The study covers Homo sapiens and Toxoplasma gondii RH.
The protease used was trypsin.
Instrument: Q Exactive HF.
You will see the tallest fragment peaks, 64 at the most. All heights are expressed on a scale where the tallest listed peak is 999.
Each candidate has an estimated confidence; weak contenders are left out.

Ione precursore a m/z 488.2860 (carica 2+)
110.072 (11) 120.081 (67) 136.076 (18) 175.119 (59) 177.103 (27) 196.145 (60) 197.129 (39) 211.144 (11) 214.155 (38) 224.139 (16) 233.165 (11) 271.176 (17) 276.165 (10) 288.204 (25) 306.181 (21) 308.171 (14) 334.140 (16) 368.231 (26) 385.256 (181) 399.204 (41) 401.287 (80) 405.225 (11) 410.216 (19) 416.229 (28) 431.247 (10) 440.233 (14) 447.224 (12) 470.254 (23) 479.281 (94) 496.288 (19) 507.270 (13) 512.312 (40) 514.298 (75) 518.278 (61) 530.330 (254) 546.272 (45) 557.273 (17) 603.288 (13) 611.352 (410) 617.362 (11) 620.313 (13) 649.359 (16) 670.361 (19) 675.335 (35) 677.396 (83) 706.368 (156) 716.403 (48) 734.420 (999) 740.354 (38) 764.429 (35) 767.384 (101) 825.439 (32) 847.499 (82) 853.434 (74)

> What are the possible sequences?
QIGFELLR
Estimated confidence: 0.99

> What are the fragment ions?
- 120.08: imm(F)
- 175.12: y1+
- 214.16: a2+
- 224.14: b2-H2O+
- 271.18: a3+
- 288.20: y2+
- 334.14: int(GFE)
- 401.29: y3+
- 447.22: int(IGFE)
- 479.28: p-H2O++
- 530.33: y4+
- 557.27: b5-H2O+
- 670.36: b6-H2O+
- 677.40: y5+
- 716.40: y6-H2O+
- 734.42: y6+
- 847.50: y7+
Likely interfering peptide: IGHPPFGFPEPLR, 3+, precursor 488.60. Ions: b3+ 308.17, y3+ 385.26, b4+ 405.23, y4+ 514.30, y5+ 611.35, b7+ 706.37, b8+ 853.43